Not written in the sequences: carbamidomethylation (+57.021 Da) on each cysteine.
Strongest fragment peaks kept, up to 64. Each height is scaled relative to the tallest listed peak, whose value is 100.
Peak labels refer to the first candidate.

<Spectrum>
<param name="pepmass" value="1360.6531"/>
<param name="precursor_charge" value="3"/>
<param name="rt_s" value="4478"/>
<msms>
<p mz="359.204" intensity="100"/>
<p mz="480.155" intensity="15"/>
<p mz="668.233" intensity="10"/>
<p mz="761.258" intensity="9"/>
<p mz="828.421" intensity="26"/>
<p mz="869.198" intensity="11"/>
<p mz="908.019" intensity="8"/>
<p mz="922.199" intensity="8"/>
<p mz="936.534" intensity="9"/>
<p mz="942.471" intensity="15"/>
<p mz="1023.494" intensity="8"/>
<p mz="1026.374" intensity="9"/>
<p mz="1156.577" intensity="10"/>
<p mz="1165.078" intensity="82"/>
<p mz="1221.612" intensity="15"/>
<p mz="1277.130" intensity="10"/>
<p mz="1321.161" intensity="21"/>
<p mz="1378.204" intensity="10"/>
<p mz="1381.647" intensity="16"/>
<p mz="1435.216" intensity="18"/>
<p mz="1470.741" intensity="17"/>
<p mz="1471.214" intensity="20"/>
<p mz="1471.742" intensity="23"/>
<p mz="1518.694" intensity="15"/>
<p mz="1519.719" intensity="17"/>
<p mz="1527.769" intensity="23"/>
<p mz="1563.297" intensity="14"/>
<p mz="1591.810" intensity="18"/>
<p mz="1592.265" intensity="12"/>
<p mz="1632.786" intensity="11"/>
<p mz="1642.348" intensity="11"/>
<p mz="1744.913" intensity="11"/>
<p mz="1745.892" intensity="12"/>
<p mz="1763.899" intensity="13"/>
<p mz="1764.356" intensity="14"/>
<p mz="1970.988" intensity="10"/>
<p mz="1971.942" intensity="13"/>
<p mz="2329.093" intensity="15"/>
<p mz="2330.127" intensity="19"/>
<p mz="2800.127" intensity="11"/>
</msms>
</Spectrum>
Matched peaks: 359.204 -> y3, 828.421 -> y8, 942.471 -> y9, 1381.647 -> y13, 1518.694 -> y14, 1023.494 -> y19++, 2329.093 -> y22, 1165.078 -> y22++, 1221.612 -> y23++, 1378.204 -> y26++, 1471.214 -> y28++, 1527.769 -> y29++, 1563.297 -> y30++, 1591.810 -> y31++, 1642.348 -> y32++, 1764.356 -> y34++, 668.233 -> b6, 1026.374 -> b10, 1156.577 -> y22-NH3++, 1277.130 -> y24-H2O++, 480.155 -> internal CGFD
Possible sequences:
#1 STCGFDETGALADIAQ(+0.98)IPEGSTILLHACAHNPTGVDPSR | about even, 40%
#2 STCGFDETGALADIAQIPEGSTILLHACAHNPTGVDPSR at M+1 | less likely, 10%
Deamidation and a 13C precursor both add about 1 Da.
Observed mass: 4078.937 Da

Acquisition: Protease for the digest: trypsin. Method used for fragmentation: HCD.